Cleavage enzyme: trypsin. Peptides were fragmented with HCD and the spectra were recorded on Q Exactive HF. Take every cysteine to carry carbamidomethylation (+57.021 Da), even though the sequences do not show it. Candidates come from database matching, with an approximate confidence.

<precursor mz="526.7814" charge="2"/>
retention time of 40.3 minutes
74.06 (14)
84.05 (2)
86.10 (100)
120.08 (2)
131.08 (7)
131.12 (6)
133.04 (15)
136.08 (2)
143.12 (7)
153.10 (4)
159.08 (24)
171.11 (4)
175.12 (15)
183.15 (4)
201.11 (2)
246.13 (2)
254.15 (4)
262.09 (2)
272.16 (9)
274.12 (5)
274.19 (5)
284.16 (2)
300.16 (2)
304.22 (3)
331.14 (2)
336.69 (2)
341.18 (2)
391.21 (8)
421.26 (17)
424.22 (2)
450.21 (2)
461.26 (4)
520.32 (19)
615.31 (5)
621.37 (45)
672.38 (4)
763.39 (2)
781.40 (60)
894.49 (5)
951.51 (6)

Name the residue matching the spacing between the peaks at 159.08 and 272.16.
The interval measures 113.08 and matches leucine or isoleucine (L/I), residue mass 113.08.

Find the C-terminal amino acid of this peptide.
Residue: arginine (R).

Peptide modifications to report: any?
No.

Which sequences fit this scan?
TGLCTVFVR
Chance of being right: 0.99

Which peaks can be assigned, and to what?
{"y1": 175.12, "y2": 274.19, "y3": 421.26, "y4": 520.32, "y5": 621.37, "y6": 781.40, "y6^2": 391.21, "y7": 894.49, "y8": 951.51, "b2": 159.08, "b3": 272.16, "y6-H2O": 763.39, "b3-H2O": 254.15, "a1": 74.06, "a2": 131.08, "internal GL-CO": 143.12, "internal GL": 171.11, "internal LC-CO": 246.13, "internal CT": 262.09, "internal LC": 274.12, "internal GLC": 331.14, "L/I immonium": 86.10, "F immonium": 120.08, "C(cam) immonium": 133.04}

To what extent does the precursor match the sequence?
The theoretical m/z is 526.7815, which gives an error of -0.2 ppm.

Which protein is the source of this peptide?
UPF0047 protein sll1880 (sll1880, P74125), residues 42 to 50.

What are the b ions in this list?
b2 and b3.

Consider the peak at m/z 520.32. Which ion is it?
The annotation at m/z 520.32 is y4, which stands for the last 4 residues (VFVR), charge 1+.